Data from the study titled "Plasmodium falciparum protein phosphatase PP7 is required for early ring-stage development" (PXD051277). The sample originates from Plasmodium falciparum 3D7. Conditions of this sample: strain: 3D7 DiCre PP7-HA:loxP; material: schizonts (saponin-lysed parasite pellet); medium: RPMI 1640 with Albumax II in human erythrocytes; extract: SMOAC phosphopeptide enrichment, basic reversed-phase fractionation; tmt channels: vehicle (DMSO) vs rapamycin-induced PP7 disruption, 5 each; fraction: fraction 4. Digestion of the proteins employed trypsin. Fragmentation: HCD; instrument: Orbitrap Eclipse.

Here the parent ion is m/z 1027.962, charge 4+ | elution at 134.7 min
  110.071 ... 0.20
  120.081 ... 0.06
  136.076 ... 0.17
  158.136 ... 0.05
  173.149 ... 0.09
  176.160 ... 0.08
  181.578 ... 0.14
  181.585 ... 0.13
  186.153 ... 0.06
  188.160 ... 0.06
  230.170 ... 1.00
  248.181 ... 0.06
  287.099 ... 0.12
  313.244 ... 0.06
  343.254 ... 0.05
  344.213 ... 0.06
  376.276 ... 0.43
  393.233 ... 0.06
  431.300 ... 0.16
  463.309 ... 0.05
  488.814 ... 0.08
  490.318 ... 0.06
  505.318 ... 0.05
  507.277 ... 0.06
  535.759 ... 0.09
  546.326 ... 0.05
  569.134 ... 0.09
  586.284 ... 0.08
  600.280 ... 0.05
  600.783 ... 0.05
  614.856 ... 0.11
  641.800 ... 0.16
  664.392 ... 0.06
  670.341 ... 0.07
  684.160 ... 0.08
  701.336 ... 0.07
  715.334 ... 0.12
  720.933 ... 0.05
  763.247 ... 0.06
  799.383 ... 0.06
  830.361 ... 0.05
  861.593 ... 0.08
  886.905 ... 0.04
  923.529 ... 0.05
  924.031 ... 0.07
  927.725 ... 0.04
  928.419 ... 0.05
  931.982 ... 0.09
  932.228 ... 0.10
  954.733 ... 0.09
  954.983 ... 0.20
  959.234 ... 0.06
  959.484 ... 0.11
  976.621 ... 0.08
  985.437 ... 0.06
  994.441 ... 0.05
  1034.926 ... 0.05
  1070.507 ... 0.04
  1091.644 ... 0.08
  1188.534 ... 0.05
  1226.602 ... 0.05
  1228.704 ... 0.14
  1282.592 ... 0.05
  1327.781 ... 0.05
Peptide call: (tmt)-YNYERDET(ph)FC(cam)S(ph)LT(ph)DLEYIVHDDQK(tmt)K(tmt)
Reliability: fairly confident, 85%
Other contenders: (tmt)-YNYERDET(ph)FC(cam)SLT(ph)DLEY(ph)IVHDDQK(tmt)K(tmt) [doubtful, 5%]; (tmt)-YNYERDET(ph)FC(cam)S(ph)LTDLEY(ph)IVHDDQK(tmt)K(tmt) [doubtful, 5%]
These differ only in where the modification sits.
Modifications: a TMT 6/10/11-plex tag on the N-terminus, phosphorylation on T8, carbamidomethylation on C10, phosphorylation on S11, phosphorylation on T13, a TMT 6/10/11-plex tag on K24 and a TMT 6/10/11-plex tag on K25
Chemical formula: C163[13C]12H268N38[15N]3O64P3S
Matched intensity: 59%
Cleavages seen: 14 of 24
Protein match: Uncharacterized protein (PF3D7_1217500, Q8I5N3)
Taxon: Plasmodium falciparum
Precursor neutral mass: 4107.819 Da
Order not shown by the fragments: R5-D6, T8-D14, L15-Y17, Q23-K24
Ion assignments, taking the likeliest candidate:
376.276,y1
861.593,y3
431.300,y3++
976.621,y4
488.814,y4++
1091.644,y5
546.326,y5++
1228.704,y6
614.856,y6++
1327.781,y7
664.392,y7++
720.933,y8++
923.529,y11++
393.233,b1
507.277,b2
670.341,b3
799.383,b4
1070.507,b6
535.759,b6++
600.280,b7++
1282.592,b8-H3PO4
641.800,b8-H3PO4++
715.334,b9-H3PO4++
110.071,Imm-H
120.081,Imm-F
136.076,Imm-Y
230.170,tag ion
600.783,b7++ M+1
924.031,y11++ M+1